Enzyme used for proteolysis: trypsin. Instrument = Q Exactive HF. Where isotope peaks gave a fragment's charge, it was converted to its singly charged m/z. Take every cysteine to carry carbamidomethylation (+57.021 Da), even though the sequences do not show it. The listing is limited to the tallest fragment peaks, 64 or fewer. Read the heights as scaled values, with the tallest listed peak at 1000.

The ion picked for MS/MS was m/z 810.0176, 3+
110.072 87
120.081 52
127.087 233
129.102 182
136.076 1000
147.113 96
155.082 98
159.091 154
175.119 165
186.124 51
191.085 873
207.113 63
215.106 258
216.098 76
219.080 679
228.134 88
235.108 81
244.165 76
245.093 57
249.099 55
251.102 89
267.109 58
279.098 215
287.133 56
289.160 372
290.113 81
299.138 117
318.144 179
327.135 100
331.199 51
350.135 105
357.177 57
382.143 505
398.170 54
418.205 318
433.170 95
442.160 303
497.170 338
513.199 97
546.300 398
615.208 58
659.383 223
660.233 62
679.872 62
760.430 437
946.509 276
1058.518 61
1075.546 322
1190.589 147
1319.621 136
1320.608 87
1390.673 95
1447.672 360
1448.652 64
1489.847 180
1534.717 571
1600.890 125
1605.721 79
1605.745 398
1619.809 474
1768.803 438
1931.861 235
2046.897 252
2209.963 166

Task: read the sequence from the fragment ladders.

The precursor appears at m/z 810.0176 with charge 3+; its neutral mass is 2427.031 Da.

y series read C-terminus first; origin at water plus a proton (19.018):
y1 175.119: +156.101 = R
y2 289.160: +114.041 = N
y3 418.205: +129.045 = E
y4 546.300: +128.095 = K
y5 659.383: +113.083 = L/I
y6 760.430: +101.047 = T
y7 946.509: +186.079 = W
y8 1075.546: +129.037 = E
y9 1190.589: +115.043 = D
y10 1319.621: +129.032 = E
y11 1390.673: +71.052 = A
y13 1534.717: +144.044 = maybe G + S; order not shown
y14 1605.745: +71.028 = A
y15 1768.803: +163.058 = Y
y16 1931.861: +163.058 = Y
y17 2046.897: +115.036 = D
y18 2209.963: +163.066 = Y
MH+ - last y ion: 218.08 = maybe A + M(+15.99), or M + S; order not shown

With a proton (1.007) as the starting point, the b ladder from the N-terminus reads:
b2 219.080: +218.073 = maybe A + M(+15.99), or M + S; order not shown
b3 382.143: +163.063 = Y
b4 497.170: +115.027 = D
b5 660.233: +163.063 = Y

Together the steps give [218.073 Da]YDYYA[144.044 Da]AEDEWTLKENR, with each open stretch written as its mass. Each L may be isoleucine.

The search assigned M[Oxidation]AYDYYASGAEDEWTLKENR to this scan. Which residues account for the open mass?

218.073 Da is M[Oxidation]A, whose residues add up to 218.073.
144.044 Da is SG, whose residues add up to 144.053.
The whole peptide comes to 2427.033 Da, against 2427.031 measured.

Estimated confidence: 0.99
Fragment ions:
imm. Y	136.076
a2	191.085
b2	219.080
y13	1534.717
b3	382.143
y15	1768.803
y6	760.430
y4	546.300
y14	1605.745
y2	289.160
y12	1447.672
b4	497.170
y8	1075.546
y3	418.205
int YDY	442.160
y7	946.509
y17	2046.897
y16	1931.861
y5	659.383
int YD	279.098
b3-CH4SO	318.144
y18	2209.963
y1	175.119
imm. W	159.091
y9	1190.589
y10	1319.621
int YY-CO	299.138
int AYD	350.135
int YY	327.135
b2-CH4SO	155.082
int AYDY	513.199
b4-CH4SO	433.170
y11	1390.673
int YD-CO	251.102
int AY	235.108
int ASG	216.098
int AY-CO	207.113
b5	660.233
y8-NH3	1058.518
int ASGA	287.133
int YYA	398.170